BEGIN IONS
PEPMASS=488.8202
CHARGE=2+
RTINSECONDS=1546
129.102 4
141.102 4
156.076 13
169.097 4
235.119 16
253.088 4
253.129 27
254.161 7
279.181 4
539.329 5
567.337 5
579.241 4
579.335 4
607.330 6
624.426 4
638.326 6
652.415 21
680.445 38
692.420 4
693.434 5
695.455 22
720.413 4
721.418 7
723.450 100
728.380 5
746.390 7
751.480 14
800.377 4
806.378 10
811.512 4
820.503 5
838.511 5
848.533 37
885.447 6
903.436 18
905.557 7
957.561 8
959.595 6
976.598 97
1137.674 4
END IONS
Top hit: KPAPPLVVR [highly likely]
Mods: none | Monoisotopic mass: 975.6229 Da | Matched intensity: 17% | Backbone bonds with an ion: 3 of 8 | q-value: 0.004 | Protein's organism: Homo sapiens | Measured neutral mass: 975.626 Da | Stretches of unproven order: P4-R9
Peak identities: [(279.181, "b3-H2O"), (680.445, "y6"), (751.480, "y7"), (848.533, "y8")]

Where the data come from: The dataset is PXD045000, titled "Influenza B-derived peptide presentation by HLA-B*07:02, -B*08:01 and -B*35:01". The sample was obtained from Homo sapiens. Digestion enzyme: none used. What were the spectra measured on? Q Exactive.